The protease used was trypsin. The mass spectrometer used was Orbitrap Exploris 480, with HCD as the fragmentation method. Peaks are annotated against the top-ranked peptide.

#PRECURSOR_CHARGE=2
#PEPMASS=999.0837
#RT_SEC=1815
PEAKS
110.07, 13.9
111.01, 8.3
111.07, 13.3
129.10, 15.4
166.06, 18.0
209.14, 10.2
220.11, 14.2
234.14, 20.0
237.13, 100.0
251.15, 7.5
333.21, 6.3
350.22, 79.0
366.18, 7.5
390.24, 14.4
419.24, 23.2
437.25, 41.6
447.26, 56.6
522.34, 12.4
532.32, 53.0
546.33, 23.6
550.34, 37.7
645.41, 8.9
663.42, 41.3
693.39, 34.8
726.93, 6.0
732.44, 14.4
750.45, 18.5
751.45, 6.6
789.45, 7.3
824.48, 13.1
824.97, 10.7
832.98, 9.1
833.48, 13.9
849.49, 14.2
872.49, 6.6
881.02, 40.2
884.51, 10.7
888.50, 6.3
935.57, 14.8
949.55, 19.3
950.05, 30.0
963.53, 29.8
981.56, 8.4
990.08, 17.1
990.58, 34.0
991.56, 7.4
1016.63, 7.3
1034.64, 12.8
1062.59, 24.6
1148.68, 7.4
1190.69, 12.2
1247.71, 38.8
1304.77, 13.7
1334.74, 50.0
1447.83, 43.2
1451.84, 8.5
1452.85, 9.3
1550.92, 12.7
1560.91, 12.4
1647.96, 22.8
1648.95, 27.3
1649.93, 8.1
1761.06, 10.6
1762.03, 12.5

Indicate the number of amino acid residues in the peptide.
It contains 20 residues.

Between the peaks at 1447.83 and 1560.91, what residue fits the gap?
The gap is 113.08, which matches leucine or isoleucine (L/I), residue mass 113.08.

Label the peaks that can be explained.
{"234.14": "y2 +SK", "333.21": "y3 +V", "390.24": "y4 +G", "447.26": "y5 +G", "546.33": "y6 +V", "693.39": "y7 +F", "849.49": "y9 +GV", "963.53": "y10 +N", "1062.59": "y11 +V", "1190.69": "y12 +K", "1247.71": "y13 +G", "1334.74": "y14 +S", "1447.83": "y15 +L", "1560.91": "y16 +I", "1647.96": "y17 +S", "824.48": "y17 2+", "881.02": "y18 2+ +L", "949.55": "y19 2+ +H", "237.13": "b2 +VH", "350.22": "b3 +L", "437.25": "b4 +S", "550.34": "b5 +I", "663.42": "b6 +L", "750.45": "b7 +S", "935.57": "b9 +GK", "1034.64": "b10 +V", "1148.68": "b11 +N", "1304.77": "b13 +GV", "1451.84": "b14 +F", "1550.92": "b15 +V", "832.98": "b17 2+ +GG", "129.10": "y1-H2O", "419.24": "b4-H2O", "532.32": "b5-H2O", "645.41": "b6-H2O", "732.44": "b7-H2O", "1016.63": "b10-H2O", "209.14": "a2", "522.34": "a5", "990.08": "prec-H2O 2+", "251.15": "int(HL)", "110.07": "imm H", "833.48": "b17 2+ M+1", "950.05": "y19 2+ M+1", "990.58": "prec-H2O 2+ M+1", "1452.85": "b14 M+1"}

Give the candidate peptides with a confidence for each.
VHLSILSGKVNGVFVGGVSK
Confidence: secure

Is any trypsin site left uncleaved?
n = 1; after K9.

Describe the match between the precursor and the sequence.
Since the calculated m/z is 999.0807, the error works out to +3.0 ppm.

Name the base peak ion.
The ion observed at m/z 237.13 is b2. It represents the first 2 residues (VH), charge 1+.